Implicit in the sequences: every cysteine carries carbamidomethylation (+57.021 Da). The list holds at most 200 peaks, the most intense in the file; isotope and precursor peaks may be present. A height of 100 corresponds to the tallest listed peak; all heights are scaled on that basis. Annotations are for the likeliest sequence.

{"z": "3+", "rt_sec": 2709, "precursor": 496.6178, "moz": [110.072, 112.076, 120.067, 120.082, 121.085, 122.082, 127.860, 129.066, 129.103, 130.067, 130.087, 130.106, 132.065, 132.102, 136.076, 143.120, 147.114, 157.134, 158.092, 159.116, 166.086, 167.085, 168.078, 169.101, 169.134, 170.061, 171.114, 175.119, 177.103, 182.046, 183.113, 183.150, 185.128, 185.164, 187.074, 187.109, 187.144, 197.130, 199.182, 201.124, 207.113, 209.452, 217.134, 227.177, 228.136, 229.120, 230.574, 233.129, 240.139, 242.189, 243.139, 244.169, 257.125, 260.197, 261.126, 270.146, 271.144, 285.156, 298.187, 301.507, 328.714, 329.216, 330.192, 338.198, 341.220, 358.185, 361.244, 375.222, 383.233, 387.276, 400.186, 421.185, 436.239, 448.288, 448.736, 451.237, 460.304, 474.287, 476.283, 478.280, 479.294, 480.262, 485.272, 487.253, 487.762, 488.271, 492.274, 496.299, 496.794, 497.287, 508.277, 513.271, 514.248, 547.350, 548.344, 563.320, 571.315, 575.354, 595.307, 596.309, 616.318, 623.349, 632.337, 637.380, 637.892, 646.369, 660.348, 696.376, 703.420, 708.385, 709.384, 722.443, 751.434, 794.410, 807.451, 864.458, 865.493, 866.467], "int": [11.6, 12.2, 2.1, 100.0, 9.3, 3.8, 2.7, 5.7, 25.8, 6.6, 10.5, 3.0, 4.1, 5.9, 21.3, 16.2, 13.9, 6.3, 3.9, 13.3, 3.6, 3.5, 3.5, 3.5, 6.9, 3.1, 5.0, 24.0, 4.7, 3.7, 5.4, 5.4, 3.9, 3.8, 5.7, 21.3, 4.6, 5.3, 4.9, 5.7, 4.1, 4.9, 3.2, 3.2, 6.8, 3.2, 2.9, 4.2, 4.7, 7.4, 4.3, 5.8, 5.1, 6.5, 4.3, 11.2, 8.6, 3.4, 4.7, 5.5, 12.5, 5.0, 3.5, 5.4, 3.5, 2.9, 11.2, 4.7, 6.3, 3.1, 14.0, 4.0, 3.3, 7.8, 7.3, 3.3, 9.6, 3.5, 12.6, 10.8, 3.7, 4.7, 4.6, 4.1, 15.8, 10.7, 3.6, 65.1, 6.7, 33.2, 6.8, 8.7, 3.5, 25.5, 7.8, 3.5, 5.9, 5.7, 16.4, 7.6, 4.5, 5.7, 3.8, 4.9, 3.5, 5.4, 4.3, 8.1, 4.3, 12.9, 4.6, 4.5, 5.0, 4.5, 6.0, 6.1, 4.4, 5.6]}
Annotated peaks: y(1) +K 147.11; y(2) +L 260.20; y(3) +T 361.24; y(5) +SV 547.35; y(7) +GF 751.43; y(8) +N 865.49; y(10) 2+ +IF 563.32; b(4) 476.28; b(5) +F 623.35; b(7) +NG 794.41; y(1)-H2O 129.10; y(1)-NH3 130.09; imm. F 120.08; imm. Y 136.08; imm. F isotope 121.09; y(1)-H2O isotope 130.11
Best match: YK[Methyl]GIFNGFSVTLK (prob. 85%); or something else (prob. 15%)
PTMs: methylation on K2; Theoretical neutral mass: 1486.8184 Da; Precursor mass error: +8.8 ppm; Bonds covered: 9 of 12; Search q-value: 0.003; Precursor neutral mass: 1486.832 Da; Order taken from the database: Y1-G3, S9-V10

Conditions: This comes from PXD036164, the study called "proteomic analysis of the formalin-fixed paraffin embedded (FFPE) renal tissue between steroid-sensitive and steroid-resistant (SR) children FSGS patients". The sample material stems from Homo sapiens. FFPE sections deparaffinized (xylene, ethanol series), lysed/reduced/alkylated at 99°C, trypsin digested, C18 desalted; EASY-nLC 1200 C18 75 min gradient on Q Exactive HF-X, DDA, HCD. Sample details: material: kidney biopsy, formalin-fixed paraffin-embedded; clinical group: focal segmental glomerulosclerosis (children). enzyme=trypsin. Fragmentation = HCD.